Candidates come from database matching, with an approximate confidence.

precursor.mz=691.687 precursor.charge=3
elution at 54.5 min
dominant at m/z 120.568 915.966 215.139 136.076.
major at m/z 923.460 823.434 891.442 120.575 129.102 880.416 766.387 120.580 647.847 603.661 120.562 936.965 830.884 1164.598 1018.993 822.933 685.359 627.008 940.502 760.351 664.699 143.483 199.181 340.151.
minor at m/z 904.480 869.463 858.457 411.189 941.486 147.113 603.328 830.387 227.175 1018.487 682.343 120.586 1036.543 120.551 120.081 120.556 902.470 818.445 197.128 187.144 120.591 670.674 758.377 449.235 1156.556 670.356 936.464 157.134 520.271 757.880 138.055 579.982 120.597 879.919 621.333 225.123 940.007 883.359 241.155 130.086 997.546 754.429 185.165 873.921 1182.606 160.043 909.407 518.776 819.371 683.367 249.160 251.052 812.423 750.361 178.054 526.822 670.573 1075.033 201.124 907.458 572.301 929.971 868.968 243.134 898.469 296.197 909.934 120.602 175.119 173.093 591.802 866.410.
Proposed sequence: ELDALNRELQLT[Formyl]EASSQK
Chance of being right: 0.65
Close rivals: something unlisted [0.35]
Measured neutral mass: 2072.039 Da
Peak assignments: 129.102 = y1-18 | 130.086 = y1-17 | 147.113 = y1 | 173.093 = y3-17^2 | 215.139 = a2 | 225.123 = y4^2 | 243.134 = b2 | 340.151 = b3-18 | 411.189 = b4-18 | 449.235 = y4 | 518.776 = b9-18^2 | 520.271 = y5 | 591.802 = b10^2 | 757.880 = y13-17^2 | 758.377 = y13-17^2 M+1 | 760.351 = y7-18 | 766.387 = y13^2 | 812.423 = b7 | 822.933 = y14^2 | 823.434 = y14^2 M+1 | 858.457 = y15^2 | 891.442 = y8 | 907.458 = y16-17^2 | 915.966 = y16^2 | 923.460 = b8-18 | 1036.543 = b9-18 | 1164.598 = b10-18 | 1182.606 = b10

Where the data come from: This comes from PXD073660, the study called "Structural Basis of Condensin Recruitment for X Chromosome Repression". Sample origin: Caenorhabditis elegans. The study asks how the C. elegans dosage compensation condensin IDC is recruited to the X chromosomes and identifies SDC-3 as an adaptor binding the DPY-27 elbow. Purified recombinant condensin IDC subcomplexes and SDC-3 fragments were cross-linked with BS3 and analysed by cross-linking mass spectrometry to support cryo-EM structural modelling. Experimental condition: treatment: BS3 cross-linking; dose: 0.5 mM BS3; extract: in-gel trypsin digest of cross-linked bands. Protein digestion was performed with trypsin. Data acquired on Orbitrap Ascend.